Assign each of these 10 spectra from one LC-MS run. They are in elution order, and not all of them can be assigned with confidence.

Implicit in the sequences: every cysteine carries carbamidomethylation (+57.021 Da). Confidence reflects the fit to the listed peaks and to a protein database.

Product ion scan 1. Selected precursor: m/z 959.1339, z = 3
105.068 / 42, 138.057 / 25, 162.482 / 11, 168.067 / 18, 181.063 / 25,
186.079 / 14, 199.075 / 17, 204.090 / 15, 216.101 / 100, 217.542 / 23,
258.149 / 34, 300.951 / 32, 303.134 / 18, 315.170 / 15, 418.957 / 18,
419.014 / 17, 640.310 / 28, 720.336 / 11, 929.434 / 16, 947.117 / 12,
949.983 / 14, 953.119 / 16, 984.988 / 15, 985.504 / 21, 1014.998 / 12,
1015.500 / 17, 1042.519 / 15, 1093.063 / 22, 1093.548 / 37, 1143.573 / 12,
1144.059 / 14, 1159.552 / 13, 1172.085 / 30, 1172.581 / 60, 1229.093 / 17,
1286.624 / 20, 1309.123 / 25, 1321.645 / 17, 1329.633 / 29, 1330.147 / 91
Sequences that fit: no peptide assigned

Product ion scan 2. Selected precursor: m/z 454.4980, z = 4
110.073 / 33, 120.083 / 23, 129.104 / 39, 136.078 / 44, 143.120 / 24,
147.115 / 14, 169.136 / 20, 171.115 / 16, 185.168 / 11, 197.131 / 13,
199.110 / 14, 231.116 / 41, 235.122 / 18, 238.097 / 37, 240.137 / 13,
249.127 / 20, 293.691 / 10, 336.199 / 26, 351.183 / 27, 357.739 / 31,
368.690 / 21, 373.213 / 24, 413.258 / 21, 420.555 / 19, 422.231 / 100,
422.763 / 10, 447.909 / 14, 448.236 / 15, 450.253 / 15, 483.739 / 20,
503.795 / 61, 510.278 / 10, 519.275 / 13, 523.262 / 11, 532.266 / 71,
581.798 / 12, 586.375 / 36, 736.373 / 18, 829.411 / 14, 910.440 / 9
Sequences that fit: unidentified

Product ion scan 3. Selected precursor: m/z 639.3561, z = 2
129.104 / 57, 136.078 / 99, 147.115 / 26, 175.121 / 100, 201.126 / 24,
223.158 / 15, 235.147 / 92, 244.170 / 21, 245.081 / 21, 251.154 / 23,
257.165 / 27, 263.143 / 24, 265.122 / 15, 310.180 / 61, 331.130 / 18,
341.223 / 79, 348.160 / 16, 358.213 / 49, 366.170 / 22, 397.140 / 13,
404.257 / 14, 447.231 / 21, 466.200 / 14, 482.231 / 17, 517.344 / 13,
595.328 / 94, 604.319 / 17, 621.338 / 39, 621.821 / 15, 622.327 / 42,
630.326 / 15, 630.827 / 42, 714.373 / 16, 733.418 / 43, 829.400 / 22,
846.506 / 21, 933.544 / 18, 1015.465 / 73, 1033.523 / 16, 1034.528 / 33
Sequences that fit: unassigned

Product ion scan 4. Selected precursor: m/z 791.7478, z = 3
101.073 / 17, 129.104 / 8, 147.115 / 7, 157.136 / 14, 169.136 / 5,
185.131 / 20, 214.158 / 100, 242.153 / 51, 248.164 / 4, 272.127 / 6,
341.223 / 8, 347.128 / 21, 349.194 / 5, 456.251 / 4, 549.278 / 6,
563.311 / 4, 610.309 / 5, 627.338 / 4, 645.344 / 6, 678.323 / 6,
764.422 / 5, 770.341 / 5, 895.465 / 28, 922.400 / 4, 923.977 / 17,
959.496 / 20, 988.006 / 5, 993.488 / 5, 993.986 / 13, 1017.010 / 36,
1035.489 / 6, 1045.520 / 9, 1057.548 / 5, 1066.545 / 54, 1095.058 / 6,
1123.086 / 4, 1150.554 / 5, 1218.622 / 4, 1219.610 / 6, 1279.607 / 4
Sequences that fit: none found

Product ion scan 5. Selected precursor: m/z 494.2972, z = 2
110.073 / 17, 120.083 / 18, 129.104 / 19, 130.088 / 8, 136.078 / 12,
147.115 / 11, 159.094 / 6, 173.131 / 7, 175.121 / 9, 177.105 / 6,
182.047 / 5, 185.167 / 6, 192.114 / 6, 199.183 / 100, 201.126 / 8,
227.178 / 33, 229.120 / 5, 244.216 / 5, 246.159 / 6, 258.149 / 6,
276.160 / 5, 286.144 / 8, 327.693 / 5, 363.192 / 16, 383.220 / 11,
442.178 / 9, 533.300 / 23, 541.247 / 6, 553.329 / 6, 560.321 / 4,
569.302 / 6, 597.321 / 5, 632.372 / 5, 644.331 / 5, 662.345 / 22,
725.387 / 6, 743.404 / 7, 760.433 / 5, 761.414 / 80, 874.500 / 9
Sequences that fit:
  LIVEGLSEK [confident]
Fragment assignments:
110.073 / 17 ?, 120.083 / 18 ?, 129.104 / 19 y1-H2O, 130.088 / 8 y1-NH3, 136.078 / 12 ?,
147.115 / 11 y1, 159.094 / 6 ?, 173.131 / 7 int. LS-CO, 175.121 / 9 ?, 177.105 / 6 ?,
182.047 / 5 ?, 185.167 / 6 ?, 192.114 / 6 ?, 199.183 / 100 a2, 201.126 / 8 int. LS,
227.178 / 33 b2, 229.120 / 5 int. VE, 244.216 / 5 ?, 246.159 / 6 ?, 258.149 / 6 y2-H2O,
276.160 / 5 y2, 286.144 / 8 int. VEG, 327.693 / 5 ?, 363.192 / 16 y3, 383.220 / 11 ?,
442.178 / 9 ?, 533.300 / 23 y5, 541.247 / 6 ?, 553.329 / 6 ?, 560.321 / 4 ?,
569.302 / 6 ?, 597.321 / 5 ?, 632.372 / 5 ?, 644.331 / 5 y6-H2O, 662.345 / 22 y6,
725.387 / 6 ?, 743.404 / 7 y7-H2O, 760.433 / 5 ?, 761.414 / 80 y7, 874.500 / 9 y8

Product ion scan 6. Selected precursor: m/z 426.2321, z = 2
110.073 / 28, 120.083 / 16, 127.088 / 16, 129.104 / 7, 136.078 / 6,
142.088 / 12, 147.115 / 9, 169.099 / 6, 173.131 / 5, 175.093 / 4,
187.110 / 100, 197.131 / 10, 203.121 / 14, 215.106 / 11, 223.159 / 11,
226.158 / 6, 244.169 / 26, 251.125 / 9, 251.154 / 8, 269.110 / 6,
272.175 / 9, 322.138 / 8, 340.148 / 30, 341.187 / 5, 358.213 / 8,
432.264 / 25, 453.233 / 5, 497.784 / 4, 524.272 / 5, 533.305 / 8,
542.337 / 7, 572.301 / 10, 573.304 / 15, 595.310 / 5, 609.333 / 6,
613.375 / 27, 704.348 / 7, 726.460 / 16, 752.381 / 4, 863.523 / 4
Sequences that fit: no reliable match

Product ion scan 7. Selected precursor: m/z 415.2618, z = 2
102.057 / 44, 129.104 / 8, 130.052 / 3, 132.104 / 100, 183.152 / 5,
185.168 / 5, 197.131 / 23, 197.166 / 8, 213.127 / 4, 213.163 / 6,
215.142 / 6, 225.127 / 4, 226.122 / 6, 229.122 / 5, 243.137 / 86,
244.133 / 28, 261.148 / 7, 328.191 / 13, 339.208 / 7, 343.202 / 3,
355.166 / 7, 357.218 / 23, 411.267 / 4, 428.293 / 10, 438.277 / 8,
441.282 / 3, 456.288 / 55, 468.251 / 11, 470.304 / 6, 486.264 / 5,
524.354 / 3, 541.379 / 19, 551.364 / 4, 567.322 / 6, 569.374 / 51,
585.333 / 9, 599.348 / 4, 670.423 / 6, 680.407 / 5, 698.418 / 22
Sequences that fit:
  KDLVIEL [probable]
Fragment assignments:
102.057 / 44 imm. E, 129.104 / 8 ?, 130.052 / 3 ?, 132.104 / 100 y1, 183.152 / 5 ?,
185.168 / 5 int. LV-CO, 197.131 / 23 ?, 197.166 / 8 ?, 213.127 / 4 ?, 213.163 / 6 int. LV,
215.142 / 6 ?, 225.127 / 4 ?, 226.122 / 6 b2-H2O, 229.122 / 5 int. DL, 243.137 / 86 y2-H2O,
244.133 / 28 b2, 261.148 / 7 y2, 328.191 / 13 int. DLV, 339.208 / 7 b3-H2O, 343.202 / 3 ?,
355.166 / 7 ?, 357.218 / 23 b3, 411.267 / 4 ?, 428.293 / 10 a4, 438.277 / 8 b4-H2O,
441.282 / 3 ?, 456.288 / 55 b4, 468.251 / 11 ?, 470.304 / 6 ?, 486.264 / 5 ?,
524.354 / 3 ?, 541.379 / 19 a5, 551.364 / 4 b5-H2O, 567.322 / 6 ?, 569.374 / 51 b5,
585.333 / 9 ?, 599.348 / 4 ?, 670.423 / 6 a6, 680.407 / 5 b6-H2O, 698.418 / 22 b6

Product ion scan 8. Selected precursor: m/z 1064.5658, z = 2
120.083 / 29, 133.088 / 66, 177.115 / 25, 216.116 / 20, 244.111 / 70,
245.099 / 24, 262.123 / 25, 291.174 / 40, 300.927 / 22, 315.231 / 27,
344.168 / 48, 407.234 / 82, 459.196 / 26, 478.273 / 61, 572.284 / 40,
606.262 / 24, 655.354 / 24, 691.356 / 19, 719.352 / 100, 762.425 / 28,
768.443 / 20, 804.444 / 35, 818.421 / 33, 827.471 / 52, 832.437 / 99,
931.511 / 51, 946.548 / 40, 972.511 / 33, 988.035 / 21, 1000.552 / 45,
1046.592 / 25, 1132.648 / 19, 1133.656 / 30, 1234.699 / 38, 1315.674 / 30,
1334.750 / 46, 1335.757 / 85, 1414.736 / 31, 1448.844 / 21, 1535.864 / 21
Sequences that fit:
  ALPM(+15.99)VSVVMEEVPADIAVNK [possible]
Fragment assignments:
120.083 / 29 ?, 133.088 / 66 ?, 177.115 / 25 ?, 216.116 / 20 ?, 244.111 / 70 ?,
245.099 / 24 ?, 262.123 / 25 ?, 291.174 / 40 ?, 300.927 / 22 ?, 315.231 / 27 ?,
344.168 / 48 ?, 407.234 / 82 ?, 459.196 / 26 ?, 478.273 / 61 ?, 572.284 / 40 ?,
606.262 / 24 ?, 655.354 / 24 ?, 691.356 / 19 ?, 719.352 / 100 ?, 762.425 / 28 ?,
768.443 / 20 ?, 804.444 / 35 ?, 818.421 / 33 ?, 827.471 / 52 y8, 832.437 / 99 ?,
931.511 / 51 ?, 946.548 / 40 ?, 972.511 / 33 y18++, 988.035 / 21 ?, 1000.552 / 45 ?,
1046.592 / 25 ?, 1132.648 / 19 ?, 1133.656 / 30 ?, 1234.699 / 38 ?, 1315.674 / 30 y12,
1334.750 / 46 ?, 1335.757 / 85 ?, 1414.736 / 31 y13, 1448.844 / 21 ?, 1535.864 / 21 ?

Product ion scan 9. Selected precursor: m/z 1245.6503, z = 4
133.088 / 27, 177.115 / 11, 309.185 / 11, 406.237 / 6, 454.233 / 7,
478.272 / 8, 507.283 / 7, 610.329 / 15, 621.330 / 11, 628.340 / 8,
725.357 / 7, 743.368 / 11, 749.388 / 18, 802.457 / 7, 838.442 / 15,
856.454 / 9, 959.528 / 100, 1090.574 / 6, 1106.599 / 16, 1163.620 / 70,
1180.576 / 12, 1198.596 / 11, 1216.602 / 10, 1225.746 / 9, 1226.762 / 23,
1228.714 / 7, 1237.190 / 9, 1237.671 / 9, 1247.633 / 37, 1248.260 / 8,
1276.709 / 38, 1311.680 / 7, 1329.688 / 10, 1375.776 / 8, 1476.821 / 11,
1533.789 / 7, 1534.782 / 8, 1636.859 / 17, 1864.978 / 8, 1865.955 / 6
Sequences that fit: unidentified

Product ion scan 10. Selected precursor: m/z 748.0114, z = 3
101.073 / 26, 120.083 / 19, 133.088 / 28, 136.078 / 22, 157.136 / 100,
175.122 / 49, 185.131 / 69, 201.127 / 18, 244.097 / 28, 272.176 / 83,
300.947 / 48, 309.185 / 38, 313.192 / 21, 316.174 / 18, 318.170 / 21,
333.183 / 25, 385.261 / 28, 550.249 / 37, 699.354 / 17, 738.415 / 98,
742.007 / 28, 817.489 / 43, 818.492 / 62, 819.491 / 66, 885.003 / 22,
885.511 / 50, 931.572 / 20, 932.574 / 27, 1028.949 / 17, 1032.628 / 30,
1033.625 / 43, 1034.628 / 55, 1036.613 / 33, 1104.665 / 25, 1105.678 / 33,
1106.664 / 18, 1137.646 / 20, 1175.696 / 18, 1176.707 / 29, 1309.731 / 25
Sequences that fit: none found

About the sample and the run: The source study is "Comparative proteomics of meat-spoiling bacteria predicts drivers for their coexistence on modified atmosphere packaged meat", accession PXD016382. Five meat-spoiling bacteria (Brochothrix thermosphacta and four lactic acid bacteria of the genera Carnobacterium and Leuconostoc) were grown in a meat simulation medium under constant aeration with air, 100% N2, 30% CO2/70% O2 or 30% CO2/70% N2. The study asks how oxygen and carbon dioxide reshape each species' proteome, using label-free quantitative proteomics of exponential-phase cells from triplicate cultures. Sample conditions: material: bacterial cells; medium: meat simulation medium; time: exponential growth phase. Digestion protease: trypsin. The mass spectrometer used was Q Exactive HF-X, with HCD as the fragmentation method.